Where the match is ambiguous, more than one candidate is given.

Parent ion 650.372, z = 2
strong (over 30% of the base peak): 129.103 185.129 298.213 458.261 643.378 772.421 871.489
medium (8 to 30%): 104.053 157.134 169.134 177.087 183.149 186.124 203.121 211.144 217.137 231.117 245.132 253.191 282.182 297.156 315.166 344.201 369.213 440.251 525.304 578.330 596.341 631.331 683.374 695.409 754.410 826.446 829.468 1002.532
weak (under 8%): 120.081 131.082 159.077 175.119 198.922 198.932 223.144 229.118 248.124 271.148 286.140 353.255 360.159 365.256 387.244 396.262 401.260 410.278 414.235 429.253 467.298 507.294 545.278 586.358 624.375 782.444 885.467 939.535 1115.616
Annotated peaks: 177.087 -> y2, 248.124 -> y3, 458.261 -> y5, 586.358 -> y6, 643.378 -> y7, 772.421 -> y8, 871.489 -> y9, 1002.532 -> y10, 1115.616 -> y11, 185.129 -> b2, 298.213 -> b3, 429.253 -> b4, 939.535 -> b9, 159.077 -> y2-H2O, 440.251 -> y5-H2O, 754.410 -> y8-H2O, 157.134 -> a2, 401.260 -> a4, 183.149 -> PL-CO internal, 186.124 -> GK internal, 203.121 -> MV-CO internal, 211.144 -> PL internal, 217.137 -> LM-CO internal, 229.118 -> VE internal, 231.117 -> MV internal, 245.132 -> LM internal, 282.182 -> PLA internal, 286.140 -> VEG internal, 297.156 -> EGK-H2O internal, 315.166 -> EGK internal, 344.201 -> LMV internal, 360.159 -> MVE internal, 369.213 -> PLAS internal, 396.262 -> GKPL internal, 410.278 -> KPLA internal, 414.235 -> VEGK internal, 104.053 -> Imm-M
Sequence: IALMVEGKPLASA
P(correct): 99%
Chemical formula: C58H102N14O17S
Monoisotopic mass: 1298.7268 Da
Intensity explained: 75%
Backbone bonds with an ion: 10 of 12
Residues whose order the peaks leave open: I1-A2, S12-A13

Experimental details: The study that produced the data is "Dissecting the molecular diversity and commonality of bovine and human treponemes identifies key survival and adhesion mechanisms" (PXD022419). Recorded for this sample: organism: Treponema phagedenis; material: cell pellet. The sample was digested using trypsin. Source instrument: Q Exactive.